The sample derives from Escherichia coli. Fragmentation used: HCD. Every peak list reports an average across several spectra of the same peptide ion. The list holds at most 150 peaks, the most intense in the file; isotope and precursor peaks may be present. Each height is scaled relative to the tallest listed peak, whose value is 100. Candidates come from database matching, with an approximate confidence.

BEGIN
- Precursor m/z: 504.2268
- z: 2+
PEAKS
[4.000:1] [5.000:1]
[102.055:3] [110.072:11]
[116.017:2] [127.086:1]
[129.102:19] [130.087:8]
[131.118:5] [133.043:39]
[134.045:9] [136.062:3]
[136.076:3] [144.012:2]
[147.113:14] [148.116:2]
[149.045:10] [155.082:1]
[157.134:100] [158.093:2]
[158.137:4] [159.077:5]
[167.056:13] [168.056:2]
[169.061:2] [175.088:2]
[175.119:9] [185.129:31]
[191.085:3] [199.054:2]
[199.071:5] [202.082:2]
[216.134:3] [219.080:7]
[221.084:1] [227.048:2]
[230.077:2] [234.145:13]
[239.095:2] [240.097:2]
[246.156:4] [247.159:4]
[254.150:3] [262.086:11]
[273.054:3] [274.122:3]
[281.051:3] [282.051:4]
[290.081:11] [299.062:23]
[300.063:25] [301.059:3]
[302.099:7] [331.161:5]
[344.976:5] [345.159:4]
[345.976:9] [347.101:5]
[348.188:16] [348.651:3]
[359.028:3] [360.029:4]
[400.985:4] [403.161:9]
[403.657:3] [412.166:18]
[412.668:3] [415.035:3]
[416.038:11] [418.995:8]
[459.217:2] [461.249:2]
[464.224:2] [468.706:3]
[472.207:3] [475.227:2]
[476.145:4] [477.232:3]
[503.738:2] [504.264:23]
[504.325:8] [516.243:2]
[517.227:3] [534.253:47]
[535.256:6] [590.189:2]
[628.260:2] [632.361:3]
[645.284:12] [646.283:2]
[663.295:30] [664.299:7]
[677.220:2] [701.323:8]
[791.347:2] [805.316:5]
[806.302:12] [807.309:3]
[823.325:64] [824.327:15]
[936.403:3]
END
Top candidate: ALC[+57.0215]EGENSK (99%)
Formula: C39H66N12O17S
Share of listed intensity explained: 66%
Bonds covered: 8 of 8
Protein match: Iron-sulfur cluster assembly protein SufB (sufB, P77522)
Organism: Escherichia coli
Order not shown by the fragments: none
What each peak is:
m/z 102.06: immonium E
m/z 129.10: y1-H2O
m/z 130.09: y1-NH3
m/z 133.04: immonium C(cam)
m/z 134.05: immonium C(cam) isotope
m/z 147.11: y1
m/z 148.12: y1 isotope
m/z 157.13: a2
m/z 158.14: a2 isotope
m/z 185.13: b2
m/z 202.08: int(NS)
m/z 216.13: y2-H2O
m/z 234.15: y2
m/z 262.09: int(C[+57.0215]E-CO)
m/z 274.12: int(LC[+57.0215])
m/z 290.08: int(C[+57.0215]E)
m/z 331.16: y3-NH3
m/z 345.16: b3
m/z 347.10: int(C[+57.0215]EG)
m/z 348.19: y3
m/z 403.16: y7-H2O++
m/z 403.66: y7-NH3++
m/z 412.17: y7++
m/z 412.67: y7++ isotope
m/z 459.22: y4-H2O
m/z 468.71: y8++
m/z 476.15: int(C[+57.0215]EGE)
m/z 477.23: y4
m/z 516.24: y5-H2O
m/z 517.23: y5-NH3
m/z 534.25: y5
m/z 535.26: y5 isotope
m/z 645.28: y6-H2O
m/z 646.28: y6-H2O isotope
m/z 663.30: y6
m/z 664.30: y6 isotope
m/z 805.32: y7-H2O
m/z 806.30: y7-NH3
m/z 807.31: y7-NH3 isotope
m/z 823.33: y7
m/z 824.33: y7 isotope
m/z 936.40: y8